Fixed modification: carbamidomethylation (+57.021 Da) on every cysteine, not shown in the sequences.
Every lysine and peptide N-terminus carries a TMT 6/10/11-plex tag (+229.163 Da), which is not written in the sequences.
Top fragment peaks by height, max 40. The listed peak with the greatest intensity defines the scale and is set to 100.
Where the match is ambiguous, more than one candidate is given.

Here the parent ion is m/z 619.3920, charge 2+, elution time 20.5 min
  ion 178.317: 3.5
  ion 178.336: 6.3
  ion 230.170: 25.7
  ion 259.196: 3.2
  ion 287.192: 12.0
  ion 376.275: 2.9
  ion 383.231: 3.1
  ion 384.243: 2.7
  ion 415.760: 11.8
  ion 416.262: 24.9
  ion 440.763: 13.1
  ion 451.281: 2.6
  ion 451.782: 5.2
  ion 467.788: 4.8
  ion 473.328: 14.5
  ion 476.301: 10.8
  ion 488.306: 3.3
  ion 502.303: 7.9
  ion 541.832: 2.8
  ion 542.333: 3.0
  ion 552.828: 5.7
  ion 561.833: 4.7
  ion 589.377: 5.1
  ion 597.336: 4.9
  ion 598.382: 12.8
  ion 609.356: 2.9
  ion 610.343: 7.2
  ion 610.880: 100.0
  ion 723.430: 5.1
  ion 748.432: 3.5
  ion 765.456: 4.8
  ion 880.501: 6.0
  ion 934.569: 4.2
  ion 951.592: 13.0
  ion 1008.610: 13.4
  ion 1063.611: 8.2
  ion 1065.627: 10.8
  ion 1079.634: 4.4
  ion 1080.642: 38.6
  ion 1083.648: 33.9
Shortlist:
1. GPPQRPK - 98%
Mods: only the fixed ones | Monoisotopic mass: 1236.7708 Da | Cleavages seen: 5 of 6 | Source protein: Eukaryotic translation initiation factor 4B (EIF4B, P23588) | Position in protein: 327-333 | Organism: Homo sapiens | Measured neutral mass: 1236.769 Da | Residues whose order the peaks leave open: P3-Q4
Annotated peaks:
- 230.170: tag ion
- 259.196: a1
- 287.192: b1
- 376.275: y1
- 383.231: b5^2+
- 384.243: b2
- 467.788: y6-NH3^2+
- 473.328: y2
- 476.301: y6^2+
- 609.356: b4
- 610.880: parent-NH3^2+
- 748.432: b5-NH3
- 765.456: b5
- 934.569: y6-NH3
- 951.592: y6

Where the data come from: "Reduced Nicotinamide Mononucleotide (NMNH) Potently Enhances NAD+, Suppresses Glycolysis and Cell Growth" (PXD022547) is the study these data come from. Source species: Homo sapiens. Experimental condition: material: cultured cells. Proteins were subjected to digestion with trypsin. MS2 spectra: HCD, acquired on Orbitrap Fusion Lumos.